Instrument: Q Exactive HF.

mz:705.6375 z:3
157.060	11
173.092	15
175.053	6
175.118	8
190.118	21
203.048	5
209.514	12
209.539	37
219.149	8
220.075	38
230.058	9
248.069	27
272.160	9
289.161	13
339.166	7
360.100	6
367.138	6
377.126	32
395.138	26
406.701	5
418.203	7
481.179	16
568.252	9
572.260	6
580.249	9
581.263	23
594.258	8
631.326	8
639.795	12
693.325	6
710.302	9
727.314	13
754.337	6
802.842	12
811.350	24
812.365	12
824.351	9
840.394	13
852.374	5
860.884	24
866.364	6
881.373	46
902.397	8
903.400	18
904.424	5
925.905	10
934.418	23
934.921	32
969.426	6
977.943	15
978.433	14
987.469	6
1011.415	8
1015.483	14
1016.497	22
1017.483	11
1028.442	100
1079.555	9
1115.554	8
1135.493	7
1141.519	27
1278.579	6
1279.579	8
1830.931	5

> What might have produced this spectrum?
C(+57.02)SFVNNDHIFGNEYENR
Estimated confidence: firm

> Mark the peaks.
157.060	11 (unknown)
173.092	15 (unknown)
175.053	6 (unknown)
175.118	8 (y1)
190.118	21 (unknown)
203.048	5 (unknown)
209.514	12 (unknown)
209.539	37 (unknown)
219.149	8 (unknown)
220.075	38 (a2)
230.058	9 (b2-H2O)
248.069	27 (b2)
272.160	9 (unknown)
289.161	13 (y2)
339.166	7 (unknown)
360.100	6 (unknown)
367.138	6 (a3)
377.126	32 (b3-H2O)
395.138	26 (b3)
406.701	5 (unknown)
418.203	7 (y3)
481.179	16 (int. NNDH)
568.252	9 (unknown)
572.260	6 (unknown)
580.249	9 (unknown)
581.263	23 (y4)
594.258	8 (unknown)
631.326	8 (unknown)
639.795	12 (y10²⁺)
693.325	6 (unknown)
710.302	9 (y5)
727.314	13 (unknown)
754.337	6 (y12²⁺)
802.842	12 (y13-NH3²⁺)
811.350	24 (y13²⁺)
812.365	12 (unknown)
824.351	9 (y6)
840.394	13 (unknown)
852.374	5 (y14-NH3²⁺)
860.884	24 (y14²⁺)
866.364	6 (unknown)
881.373	46 (y7)
902.397	8 (unknown)
903.400	18 (unknown)
904.424	5 (unknown)
925.905	10 (y15-NH3²⁺)
934.418	23 (y15²⁺)
934.921	32 (y15²⁺ 13C)
969.426	6 (y16-NH3²⁺)
977.943	15 (y16²⁺)
978.433	14 (y16²⁺ 13C)
987.469	6 (unknown)
1011.415	8 (y8-NH3)
1015.483	14 (unknown)
1016.497	22 (unknown)
1017.483	11 (unknown)
1028.442	100 (y8)
1079.555	9 (unknown)
1115.554	8 (unknown)
1135.493	7 (unknown)
1141.519	27 (y9)
1278.579	6 (y10)
1279.579	8 (y10 13C)
1830.931	5 (unknown)

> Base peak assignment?
The m/z 1028.442 peak is y8, meaning the last 8 residues (FGNEYENR), charge 1+.